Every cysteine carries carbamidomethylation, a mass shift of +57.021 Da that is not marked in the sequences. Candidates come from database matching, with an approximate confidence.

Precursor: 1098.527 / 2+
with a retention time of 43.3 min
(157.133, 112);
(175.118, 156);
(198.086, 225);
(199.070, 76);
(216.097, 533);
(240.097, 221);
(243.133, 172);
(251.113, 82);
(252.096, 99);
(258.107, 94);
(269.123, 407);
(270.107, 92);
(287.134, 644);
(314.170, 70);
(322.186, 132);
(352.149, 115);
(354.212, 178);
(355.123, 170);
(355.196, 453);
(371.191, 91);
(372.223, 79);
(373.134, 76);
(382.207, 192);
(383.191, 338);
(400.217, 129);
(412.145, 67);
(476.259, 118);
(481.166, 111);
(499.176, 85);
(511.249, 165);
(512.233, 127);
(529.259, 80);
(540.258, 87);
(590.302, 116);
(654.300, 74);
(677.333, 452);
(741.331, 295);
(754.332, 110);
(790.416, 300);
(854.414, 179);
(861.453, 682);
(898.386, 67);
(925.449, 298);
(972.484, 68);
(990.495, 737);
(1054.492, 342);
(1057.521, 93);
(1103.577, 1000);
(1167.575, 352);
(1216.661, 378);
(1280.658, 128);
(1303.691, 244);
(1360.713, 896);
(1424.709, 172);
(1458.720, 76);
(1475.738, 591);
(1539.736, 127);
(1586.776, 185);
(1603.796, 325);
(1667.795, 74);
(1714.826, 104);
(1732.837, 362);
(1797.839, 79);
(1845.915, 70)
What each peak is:
y1	175.118
y2	322.186
y4	540.258
y5	654.300
y6	741.331
y7	854.414
y8	925.449
y9	1054.492
y10	1167.575
y11	1280.658
y13	1424.709
y14	1539.736
y15	1667.795
b2	216.097
b3	287.134
b4	400.217
b5	529.259
y4-CH4SO	476.259
y5-CH4SO	590.302
y6-CH4SO	677.333
y7-CH4SO	790.416
y8-CH4SO	861.453
y9-CH4SO	990.495
y10-CH4SO	1103.577
y11-CH4SO	1216.661
y12-CH4SO	1303.691
y13-CH4SO	1360.713
y14-CH4SO	1475.738
y15-CH4SO	1603.796
y16-CH4SO	1732.837
y17-CH4SO	1845.915
b2-H2O	198.086
b2-NH3	199.070
b3-H2O	269.123
b3-NH3	270.107
b4-H2O	382.207
b4-NH3	383.191
b5-H2O	511.249
b5-NH3	512.233
b7-H2O	754.332
b9-H2O	898.386
a4	372.223
AIE internal	314.170
EQD-H2O internal	355.123
IEQ internal	371.191
EQD internal	373.134
Putative peptide: QSAIEQDGSIIEALSNAM[Oxidation]FR, 0.99
PTMs: oxidation on M18; Monoisotopic mass: 2195.0528 Da; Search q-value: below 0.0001; Protein: Translation initiation factor IF-1 (infA, A5FN00); Position in protein: 4-23; Taxon: Flavobacterium johnsoniae

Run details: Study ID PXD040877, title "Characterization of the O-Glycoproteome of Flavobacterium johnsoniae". The sample was taken from Flavobacterium johnsoniae UW101. Experimental condition: strain: UW101; material: soluble fraction; extract: SDS-PAGE gel bands, trypsin digest. The proteins underwent trypsin digestion. The mass spectrometer used for acquisition was Orbitrap Fusion Lumos.